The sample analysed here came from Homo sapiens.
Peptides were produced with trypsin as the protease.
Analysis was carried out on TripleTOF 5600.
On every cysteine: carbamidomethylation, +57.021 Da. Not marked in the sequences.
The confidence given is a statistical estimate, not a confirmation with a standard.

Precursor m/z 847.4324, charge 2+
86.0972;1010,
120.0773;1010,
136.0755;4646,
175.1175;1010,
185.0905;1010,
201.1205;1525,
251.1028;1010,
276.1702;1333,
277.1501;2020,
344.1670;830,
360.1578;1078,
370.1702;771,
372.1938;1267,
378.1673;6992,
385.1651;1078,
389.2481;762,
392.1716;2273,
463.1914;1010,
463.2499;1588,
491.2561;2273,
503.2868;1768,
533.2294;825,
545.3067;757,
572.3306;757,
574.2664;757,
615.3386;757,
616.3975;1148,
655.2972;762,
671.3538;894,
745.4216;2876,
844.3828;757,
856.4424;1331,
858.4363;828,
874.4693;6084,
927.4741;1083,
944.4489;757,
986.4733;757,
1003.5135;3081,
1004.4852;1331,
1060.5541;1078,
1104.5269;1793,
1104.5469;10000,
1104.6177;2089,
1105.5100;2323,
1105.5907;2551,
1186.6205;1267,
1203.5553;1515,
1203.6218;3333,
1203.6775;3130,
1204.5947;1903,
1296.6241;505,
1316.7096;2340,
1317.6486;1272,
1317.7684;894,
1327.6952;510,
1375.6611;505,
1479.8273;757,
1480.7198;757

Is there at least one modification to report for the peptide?
No, there is none to report.

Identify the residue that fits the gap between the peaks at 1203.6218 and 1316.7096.
Gap of 113.0878 observed, consistent with residue mass 113.0841 for leucine or isoleucine (L/I).

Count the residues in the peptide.
14 residues in total.

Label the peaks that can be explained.
86.0972 is immonium L/I; 136.0755 is immonium Y; 175.1175 is y(1); 276.1702 is y(2); 360.1578 is b(3)-H2O; 378.1673 is b(3); 389.2481 is y(3); 491.2561 is b(4); 503.2868 is y(4); 745.4216 is y(6); 856.4424 is y(7)-H2O; 874.4693 is y(7); 986.4733 is y(8)-NH3; 1003.5135 is y(8); 1104.5469 is y(9); 1203.6218 is y(10); 1316.7096 is y(11)

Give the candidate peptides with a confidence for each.
VDYLVTEEEINLTR (prob. 99%)

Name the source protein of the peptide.
Synaptojanin-2-binding protein (SYNJ2BP, P57105), residues 5 to 18.

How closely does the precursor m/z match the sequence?
The theoretical value, m/z 847.4358, yields a relative error of -4.0 ppm.

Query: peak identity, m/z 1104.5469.
At m/z 1104.5469 the ion is y(9), which denotes the last 9 residues (TEEEINLTR), charge 1+.